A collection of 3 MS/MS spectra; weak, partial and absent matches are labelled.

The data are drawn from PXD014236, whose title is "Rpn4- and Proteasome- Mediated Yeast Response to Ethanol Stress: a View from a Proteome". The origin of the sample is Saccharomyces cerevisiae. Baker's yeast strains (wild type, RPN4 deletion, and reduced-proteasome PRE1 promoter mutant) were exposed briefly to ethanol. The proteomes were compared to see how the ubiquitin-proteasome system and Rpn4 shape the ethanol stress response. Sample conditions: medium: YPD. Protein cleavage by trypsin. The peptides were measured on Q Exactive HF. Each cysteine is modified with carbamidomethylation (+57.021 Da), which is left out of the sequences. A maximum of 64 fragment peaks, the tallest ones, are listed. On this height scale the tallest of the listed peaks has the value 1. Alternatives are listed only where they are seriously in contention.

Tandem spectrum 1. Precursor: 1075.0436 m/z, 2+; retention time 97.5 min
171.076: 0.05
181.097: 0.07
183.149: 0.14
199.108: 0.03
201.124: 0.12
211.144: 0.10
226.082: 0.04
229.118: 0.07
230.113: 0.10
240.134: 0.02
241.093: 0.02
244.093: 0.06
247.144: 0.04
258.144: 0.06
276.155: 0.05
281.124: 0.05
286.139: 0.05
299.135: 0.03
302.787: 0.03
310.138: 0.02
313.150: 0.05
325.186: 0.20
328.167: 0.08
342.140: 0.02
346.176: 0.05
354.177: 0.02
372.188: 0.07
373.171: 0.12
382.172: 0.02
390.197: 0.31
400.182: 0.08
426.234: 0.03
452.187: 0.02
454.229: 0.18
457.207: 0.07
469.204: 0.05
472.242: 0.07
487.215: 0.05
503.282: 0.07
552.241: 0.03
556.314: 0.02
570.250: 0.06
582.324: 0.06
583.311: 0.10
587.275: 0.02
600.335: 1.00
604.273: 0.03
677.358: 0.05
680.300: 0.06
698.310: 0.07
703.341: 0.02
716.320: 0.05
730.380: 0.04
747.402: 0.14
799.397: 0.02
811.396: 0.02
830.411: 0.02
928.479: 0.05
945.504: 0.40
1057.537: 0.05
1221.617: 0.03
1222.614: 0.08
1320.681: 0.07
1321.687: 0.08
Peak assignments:
- 181.097: internal-PT-H2O
- 183.149: internal-PI-CO
- 199.108: internal-PT
- 201.124: a2
- 211.144: internal-PI
- 226.082: internal-NE-H2O
- 229.118: b2
- 230.113: internal-TQ
- 244.093: internal-NE
- 247.144: internal-VF
- 258.144: a3
- 276.155: y2
- 286.139: b3
- 325.186: internal-PIN
- 328.167: internal-PTF-H2O
- 346.176: internal-PTF
- 372.188: y3-H2O
- 373.171: y3-NH3
- 382.172: b5-H2O
- 390.197: y3
- 400.182: b5
- 454.229: internal-PINE
- 469.204: b6-H2O
- 487.215: b6
- 503.282: y4
- 556.314: internal-PTFPI
- 570.250: b7-H2O
- 582.324: y5-H2O
- 583.311: y5-NH3
- 600.335: y5
- 698.310: b8-H2O
- 716.320: b8
- 730.380: y6-NH3
- 747.402: y6
- 811.396: b9-H2O
- 928.479: b10
- 945.504: y8
- 1057.537: b11-H2O
- 1221.617: y10
- 1320.681: y11
- 1321.687: y11 iso1
Candidates:
1) DLGGGSTQIVFEPTFPINEK - 0.99
Mods: none
Precursor error: -0.6 ppm
Termini: one end was not made by the enzyme
Residues whose order the peaks leave open: D1-L2, T7-Q8, F11-E12, P13-T14, E19-K20

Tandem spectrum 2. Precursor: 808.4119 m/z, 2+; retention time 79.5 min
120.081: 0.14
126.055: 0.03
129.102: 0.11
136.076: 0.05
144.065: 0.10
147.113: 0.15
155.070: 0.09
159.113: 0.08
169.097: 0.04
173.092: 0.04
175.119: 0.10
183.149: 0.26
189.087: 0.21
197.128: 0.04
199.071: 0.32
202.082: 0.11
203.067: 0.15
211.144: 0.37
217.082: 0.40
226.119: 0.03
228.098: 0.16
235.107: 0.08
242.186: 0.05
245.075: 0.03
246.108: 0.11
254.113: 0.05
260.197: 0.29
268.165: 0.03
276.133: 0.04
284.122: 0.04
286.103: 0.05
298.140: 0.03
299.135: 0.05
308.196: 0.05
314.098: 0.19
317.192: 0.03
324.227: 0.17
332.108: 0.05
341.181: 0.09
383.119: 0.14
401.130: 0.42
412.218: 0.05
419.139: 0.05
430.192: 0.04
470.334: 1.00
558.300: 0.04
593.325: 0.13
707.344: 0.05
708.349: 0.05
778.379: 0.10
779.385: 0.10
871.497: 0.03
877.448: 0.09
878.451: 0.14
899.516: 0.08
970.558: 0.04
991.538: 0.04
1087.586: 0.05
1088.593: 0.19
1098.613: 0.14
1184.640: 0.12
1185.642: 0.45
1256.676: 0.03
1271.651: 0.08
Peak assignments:
- 129.102: y1-H2O
- 147.113: y1
- 183.149: internal-PL-CO
- 189.087: a2
- 199.071: b2-H2O
- 202.082: internal-NS
- 203.067: internal-DS
- 211.144: internal-PL
- 217.082: b2
- 242.186: y2-H2O
- 260.197: y2
- 314.098: b3-H2O
- 324.227: internal-PLL
- 332.108: b3
- 401.130: b4-H2O
- 419.139: b4
- 430.192: internal-NSLD
- 470.334: y4
- 899.516: y8
- 970.558: y9
- 1098.613: y11
Candidates:
1) DTDSVGAANSLDPLLK - 0.99
Mods: none
Precursor error: -0.5 ppm
Termini: one end was not made by the enzyme
Residues whose order the peaks leave open: D1-T2, G6-A7, N9-D12, P13-L14

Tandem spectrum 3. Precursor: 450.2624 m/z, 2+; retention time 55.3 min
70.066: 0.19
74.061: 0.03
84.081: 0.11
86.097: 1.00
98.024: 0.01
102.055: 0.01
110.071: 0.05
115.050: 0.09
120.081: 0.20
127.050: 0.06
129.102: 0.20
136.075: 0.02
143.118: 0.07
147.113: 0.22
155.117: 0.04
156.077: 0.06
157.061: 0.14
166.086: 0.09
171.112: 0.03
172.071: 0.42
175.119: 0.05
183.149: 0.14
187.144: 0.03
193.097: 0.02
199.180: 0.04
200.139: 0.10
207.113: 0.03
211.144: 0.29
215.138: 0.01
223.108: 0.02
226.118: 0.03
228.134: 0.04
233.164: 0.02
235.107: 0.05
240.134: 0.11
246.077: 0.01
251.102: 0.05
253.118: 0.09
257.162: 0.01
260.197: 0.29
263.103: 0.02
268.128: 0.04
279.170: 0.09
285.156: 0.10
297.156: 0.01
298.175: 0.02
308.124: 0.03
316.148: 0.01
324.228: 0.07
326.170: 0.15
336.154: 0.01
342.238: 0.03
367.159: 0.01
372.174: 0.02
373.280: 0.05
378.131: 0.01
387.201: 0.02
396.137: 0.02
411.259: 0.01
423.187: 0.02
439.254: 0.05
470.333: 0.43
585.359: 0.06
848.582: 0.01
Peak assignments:
- 70.066: immonium P
- 84.081: immonium K-NH3
- 86.097: immonium L/I
- 129.102: y1-H2O
- 147.113: y1
- 260.197: y2
- 297.156: b3-H2O
- 316.148: internal-SLD
- 324.228: internal-PLL
- 326.170: internal-LDP
- 373.280: y3
- 439.254: internal-LDPL
- 470.333: y4
- 585.359: y5
Candidates:
1) NSLDPLLK - 0.60
2) SDNLPLIK - 0.40
More than one sequence is compatible with the scan.